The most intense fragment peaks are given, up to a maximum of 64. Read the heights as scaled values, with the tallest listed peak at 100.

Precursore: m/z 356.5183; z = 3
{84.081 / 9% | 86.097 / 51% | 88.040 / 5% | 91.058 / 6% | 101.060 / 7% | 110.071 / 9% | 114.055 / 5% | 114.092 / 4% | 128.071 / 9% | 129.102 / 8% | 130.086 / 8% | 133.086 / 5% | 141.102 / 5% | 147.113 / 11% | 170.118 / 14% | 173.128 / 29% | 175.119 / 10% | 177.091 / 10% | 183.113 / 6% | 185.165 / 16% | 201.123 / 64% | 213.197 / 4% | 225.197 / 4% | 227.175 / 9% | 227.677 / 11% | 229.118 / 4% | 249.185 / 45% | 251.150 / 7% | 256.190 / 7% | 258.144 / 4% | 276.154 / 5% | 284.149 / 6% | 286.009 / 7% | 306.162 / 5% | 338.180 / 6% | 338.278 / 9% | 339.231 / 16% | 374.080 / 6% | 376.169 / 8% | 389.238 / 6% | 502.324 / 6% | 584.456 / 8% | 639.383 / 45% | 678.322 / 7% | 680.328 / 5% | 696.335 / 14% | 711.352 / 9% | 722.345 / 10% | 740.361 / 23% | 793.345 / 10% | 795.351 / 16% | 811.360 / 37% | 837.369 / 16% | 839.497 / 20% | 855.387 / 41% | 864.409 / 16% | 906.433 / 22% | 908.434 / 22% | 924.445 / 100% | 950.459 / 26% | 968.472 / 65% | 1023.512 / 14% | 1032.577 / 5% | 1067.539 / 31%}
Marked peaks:
  86.097 imm L/I
  88.040 imm D
  175.119 y1
  185.165 a2
  722.345 y6-H2O
  740.361 y6
  837.369 y7-H2O
  855.387 y7
  950.459 y8-H2O
  968.472 y8
  1067.539 p
Sequence: VLDELTLAR with a calcium ion in place of two protons (+37.947 Da) (unlocalised)
Reliability: probable, 90%
Precursor neutral mass: 1066.533 Da

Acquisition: The sample was prepared from Arabidopsis thaliana. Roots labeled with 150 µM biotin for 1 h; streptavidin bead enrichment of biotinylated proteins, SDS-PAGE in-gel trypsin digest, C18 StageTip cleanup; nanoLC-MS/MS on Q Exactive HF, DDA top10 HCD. Sample conditions: strain: Col-0; material: root; treatment: biotin 150 µM, 1 h; extract: streptavidin pull-down of biotinylated proteins. The digesting enzyme was trypsin. Instrument: Q Exactive HF. Peaks come from MaxQuant's processed lists, in which most multiply charged fragments are given as 1+.